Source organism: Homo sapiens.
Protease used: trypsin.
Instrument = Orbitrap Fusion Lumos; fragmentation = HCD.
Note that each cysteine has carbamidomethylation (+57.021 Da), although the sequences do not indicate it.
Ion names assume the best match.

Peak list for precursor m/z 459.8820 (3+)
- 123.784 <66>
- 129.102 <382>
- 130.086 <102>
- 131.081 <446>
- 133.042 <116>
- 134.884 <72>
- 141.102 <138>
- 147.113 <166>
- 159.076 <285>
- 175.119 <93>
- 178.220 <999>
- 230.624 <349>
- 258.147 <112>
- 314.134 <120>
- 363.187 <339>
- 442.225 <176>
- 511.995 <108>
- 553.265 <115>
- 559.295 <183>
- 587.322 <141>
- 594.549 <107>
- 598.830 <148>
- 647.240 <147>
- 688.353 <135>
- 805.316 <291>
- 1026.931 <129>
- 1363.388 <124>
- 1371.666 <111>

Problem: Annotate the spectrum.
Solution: 147.113 y1; 363.187 y3; 230.624 y4++; 688.353 y6; 159.076 b2; 805.316 b6; 129.102 y1-H2O; 130.086 y1-NH3; 258.147 y2-H2O; 442.225 y4-H2O; 131.081 a2; 314.134 int. PSE; 133.042 imm. C(cam)

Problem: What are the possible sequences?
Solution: SACK(+114.04)EDIPSEK
Estimated probability: 99%